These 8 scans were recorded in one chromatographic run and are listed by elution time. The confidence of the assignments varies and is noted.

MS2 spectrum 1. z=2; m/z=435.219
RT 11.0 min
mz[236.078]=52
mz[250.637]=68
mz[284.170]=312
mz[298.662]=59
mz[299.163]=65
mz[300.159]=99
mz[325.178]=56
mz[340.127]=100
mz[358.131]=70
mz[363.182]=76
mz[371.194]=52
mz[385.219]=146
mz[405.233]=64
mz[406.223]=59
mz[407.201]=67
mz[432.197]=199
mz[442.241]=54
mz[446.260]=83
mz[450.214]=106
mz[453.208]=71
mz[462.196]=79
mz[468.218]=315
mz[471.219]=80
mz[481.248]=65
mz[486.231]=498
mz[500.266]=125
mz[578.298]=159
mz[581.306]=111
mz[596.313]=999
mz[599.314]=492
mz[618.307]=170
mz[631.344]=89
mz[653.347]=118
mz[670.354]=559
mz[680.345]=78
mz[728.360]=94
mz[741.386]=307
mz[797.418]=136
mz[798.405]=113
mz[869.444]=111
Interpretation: AAMPGGHTK
Est. probability: 0.99
Calculated mass: 868.4225 Da; Source protein: RNA-binding protein ProXp-ala (CCNA_00110, A0A0H3C2S2)
Marked peaks:
* 298.662 = y6^2
* 385.219 = y3
* 442.241 = y4
* 481.248 = y5-H2O
* 578.298 = y6-H2O
* 596.313 = y6

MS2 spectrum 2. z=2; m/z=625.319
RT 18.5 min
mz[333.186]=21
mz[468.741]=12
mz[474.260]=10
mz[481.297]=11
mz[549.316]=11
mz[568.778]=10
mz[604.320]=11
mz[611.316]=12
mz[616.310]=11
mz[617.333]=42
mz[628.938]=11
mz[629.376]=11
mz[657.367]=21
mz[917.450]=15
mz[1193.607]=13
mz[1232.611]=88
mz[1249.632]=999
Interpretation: RTIASQMESAR
Est. probability: 0.60
Marked peaks:
* 333.186 = y3
* 616.310 = prec-H2O^2
* 629.376 = a6
* 657.367 = b6
* 917.450 = b8
* 1249.632 = prec

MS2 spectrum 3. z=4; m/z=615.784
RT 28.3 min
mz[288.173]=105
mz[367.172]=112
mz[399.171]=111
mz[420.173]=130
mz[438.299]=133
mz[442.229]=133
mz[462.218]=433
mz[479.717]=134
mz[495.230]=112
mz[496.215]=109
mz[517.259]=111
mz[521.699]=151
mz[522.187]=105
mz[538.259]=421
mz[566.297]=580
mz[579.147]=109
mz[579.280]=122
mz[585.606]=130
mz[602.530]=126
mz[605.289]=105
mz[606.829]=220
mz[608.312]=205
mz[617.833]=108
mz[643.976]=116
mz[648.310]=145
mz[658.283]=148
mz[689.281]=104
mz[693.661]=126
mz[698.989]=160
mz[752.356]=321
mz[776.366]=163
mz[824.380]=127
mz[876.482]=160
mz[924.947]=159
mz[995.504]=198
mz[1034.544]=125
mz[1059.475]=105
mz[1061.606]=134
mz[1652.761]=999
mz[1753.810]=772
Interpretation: DGYGSNLTTGAEHYNKDVEAYR
Est. probability: 0.90
Calculated mass: 2459.0989 Da; Source protein: TonB-dependent receptor (CCNA_00338, A0A0H3C5N1)
Marked peaks:
* 538.259 = y4
* 579.280 = y9^2
* 689.281 = b7-H2O
* 752.356 = y6
* 776.366 = y13^2
* 924.947 = y16-H2O^2
* 1652.761 = y14
* 1753.810 = y15

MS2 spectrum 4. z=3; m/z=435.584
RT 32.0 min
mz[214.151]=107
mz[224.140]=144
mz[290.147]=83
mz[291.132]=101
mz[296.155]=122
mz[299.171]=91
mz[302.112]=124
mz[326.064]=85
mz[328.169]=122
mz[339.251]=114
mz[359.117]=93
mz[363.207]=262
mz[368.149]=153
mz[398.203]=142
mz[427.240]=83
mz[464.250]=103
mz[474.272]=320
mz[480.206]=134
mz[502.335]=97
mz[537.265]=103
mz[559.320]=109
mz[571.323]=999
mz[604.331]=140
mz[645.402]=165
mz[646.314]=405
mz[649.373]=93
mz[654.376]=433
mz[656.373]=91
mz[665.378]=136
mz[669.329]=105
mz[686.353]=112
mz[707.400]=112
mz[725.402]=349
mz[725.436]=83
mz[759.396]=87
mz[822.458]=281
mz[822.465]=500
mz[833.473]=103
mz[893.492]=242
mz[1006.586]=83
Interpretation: GIQLAPASALAHR
Est. probability: 0.90
Calculated mass: 1303.7361 Da; Source protein: Polysaccharide deacetylase cpaM (cpaM, A0A0H3CCI5)
Marked peaks:
* 299.171 = b3
* 363.207 = y7^2
* 559.320 = y11-NH3^2
* 654.376 = y6
* 707.400 = y7-H2O
* 725.402 = y7
* 822.458 = y8
* 893.492 = y9
* 1006.586 = y10

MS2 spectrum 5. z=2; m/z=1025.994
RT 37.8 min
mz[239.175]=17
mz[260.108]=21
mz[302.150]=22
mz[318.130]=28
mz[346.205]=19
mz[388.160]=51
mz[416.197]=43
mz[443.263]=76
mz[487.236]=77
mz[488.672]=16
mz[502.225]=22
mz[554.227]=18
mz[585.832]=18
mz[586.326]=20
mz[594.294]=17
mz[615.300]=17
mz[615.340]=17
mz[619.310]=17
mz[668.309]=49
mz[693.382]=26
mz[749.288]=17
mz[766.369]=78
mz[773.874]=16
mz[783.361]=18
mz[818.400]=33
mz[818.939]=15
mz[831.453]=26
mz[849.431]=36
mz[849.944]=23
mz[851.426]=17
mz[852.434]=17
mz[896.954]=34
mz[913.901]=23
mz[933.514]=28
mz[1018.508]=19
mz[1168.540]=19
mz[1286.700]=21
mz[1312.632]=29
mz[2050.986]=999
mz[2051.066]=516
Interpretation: VC(cam)GVAPEGLWMHVGDPQAK
Est. probability: 0.90
Calculated mass: 2049.9765 Da; Source protein: N-acetylmuramate alpha-1-phosphate uridylyltransferase (murU, Q9A2M1)
Marked peaks:
* 260.108 = b2
* 346.205 = y3
* 416.197 = b4
* 443.263 = y4
* 487.236 = b5
* 615.300 = y6
* 773.874 = y14-H2O^2
* 818.400 = y15^2
* 851.426 = y8
* 852.434 = y8 iso1
* 1168.540 = y10
* 2050.986 = prec

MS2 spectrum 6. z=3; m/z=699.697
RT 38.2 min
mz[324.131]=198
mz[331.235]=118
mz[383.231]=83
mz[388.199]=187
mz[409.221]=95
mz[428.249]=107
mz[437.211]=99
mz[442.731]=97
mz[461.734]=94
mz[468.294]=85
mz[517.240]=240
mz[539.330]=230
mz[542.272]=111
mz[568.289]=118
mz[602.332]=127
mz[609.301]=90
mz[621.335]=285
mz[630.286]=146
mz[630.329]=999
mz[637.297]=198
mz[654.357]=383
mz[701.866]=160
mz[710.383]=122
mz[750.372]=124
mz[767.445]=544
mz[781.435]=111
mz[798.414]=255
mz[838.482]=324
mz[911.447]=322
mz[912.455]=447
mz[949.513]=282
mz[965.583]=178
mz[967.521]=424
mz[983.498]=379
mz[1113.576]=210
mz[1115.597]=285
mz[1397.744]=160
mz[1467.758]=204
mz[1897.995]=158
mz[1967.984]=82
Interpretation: AMKGELPANAFEALDAHIAK
Est. probability: 0.99
Calculated mass: 2096.0725 Da; Source protein: Transketolase (CCNA_03735, A0A0H3CFS6)
Marked peaks:
* 324.131 = int DAH
* 331.235 = y3
* 388.199 = b4
* 428.249 = int KGEL
* 437.211 = int LDAH
* 468.294 = y4
* 517.240 = b5
* 539.330 = y5
* 602.332 = a6
* 630.286 = int PANAFE
* 630.329 = b6
* 654.357 = y6
* 767.445 = y7
* 798.414 = b8
* 838.482 = y8
* 912.455 = b9
* 949.513 = y9-H2O
* 967.521 = y9
* 983.498 = b10
* 1467.758 = y14

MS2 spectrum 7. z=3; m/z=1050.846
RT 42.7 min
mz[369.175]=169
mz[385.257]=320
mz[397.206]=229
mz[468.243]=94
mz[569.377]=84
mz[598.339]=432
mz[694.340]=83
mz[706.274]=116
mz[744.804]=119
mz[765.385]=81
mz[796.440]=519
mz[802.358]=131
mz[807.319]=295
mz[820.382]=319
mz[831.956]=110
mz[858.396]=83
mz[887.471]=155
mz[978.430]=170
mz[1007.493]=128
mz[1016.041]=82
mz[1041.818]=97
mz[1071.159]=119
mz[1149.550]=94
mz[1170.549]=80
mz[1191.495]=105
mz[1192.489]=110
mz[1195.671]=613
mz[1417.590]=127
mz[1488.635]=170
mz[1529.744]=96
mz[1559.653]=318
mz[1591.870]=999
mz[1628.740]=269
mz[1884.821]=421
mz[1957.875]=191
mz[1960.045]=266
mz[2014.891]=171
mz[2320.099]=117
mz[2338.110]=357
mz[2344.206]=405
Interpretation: MTETDQTPDTAPEAAPEVAPIVSDDLAPLR
Est. probability: 0.90
Calculated mass: 3149.5074 Da; Source protein: Shikimate kinase (aroK, B8H331)
Marked peaks:
* 369.175 = int APEA
* 385.257 = y3
* 397.206 = int APEV
* 569.377 = y5
* 598.339 = y11^2
* 706.274 = b6
* 796.440 = y15^2
* 807.319 = b7
* 831.956 = y16^2
* 1016.041 = y20^2
* 1191.495 = b11
* 1192.489 = b11 iso1
* 1195.671 = y11
* 1417.590 = b13
* 1488.635 = b14
* 1559.653 = b15
* 1591.870 = y15
* 1884.821 = b18
* 1960.045 = y19
* 2344.206 = y23

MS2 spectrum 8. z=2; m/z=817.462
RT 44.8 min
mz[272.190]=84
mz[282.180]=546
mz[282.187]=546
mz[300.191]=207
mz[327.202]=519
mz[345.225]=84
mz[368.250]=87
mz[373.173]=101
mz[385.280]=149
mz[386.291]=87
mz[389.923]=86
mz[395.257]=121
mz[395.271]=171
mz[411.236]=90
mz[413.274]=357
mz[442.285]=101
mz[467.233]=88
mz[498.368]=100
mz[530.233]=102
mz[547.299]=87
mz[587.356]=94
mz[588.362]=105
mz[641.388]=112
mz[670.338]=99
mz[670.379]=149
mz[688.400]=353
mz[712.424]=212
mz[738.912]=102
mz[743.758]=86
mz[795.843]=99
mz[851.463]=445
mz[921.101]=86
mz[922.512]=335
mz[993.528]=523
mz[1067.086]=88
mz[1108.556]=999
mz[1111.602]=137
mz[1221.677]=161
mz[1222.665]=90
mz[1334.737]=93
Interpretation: ISVLIDAAYTELAVR
Est. probability: 0.99
Calculated mass: 1632.9087 Da; Source protein: Aspartokinase (CCNA_00886, A0A0H3C6R1)
Marked peaks:
* 282.180 = b3-H2O
* 300.191 = b3
* 345.225 = y3
* 385.280 = a4
* 395.271 = b4-H2O
* 413.274 = b4
* 587.356 = y5
* 641.388 = b6
* 670.379 = y6-H2O
* 688.400 = y6
* 712.424 = b7
* 851.463 = y7
* 922.512 = y8
* 993.528 = y9
* 1108.556 = y10
* 1334.737 = y12

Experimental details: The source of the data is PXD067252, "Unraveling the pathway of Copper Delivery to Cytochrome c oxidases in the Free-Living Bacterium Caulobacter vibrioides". The biological material was derived from Caulobacter vibrioides NA1000. Recorded for this sample: strain: NA1000; material: whole cells. Digest: trypsin. Recorded on timsTOF Pro.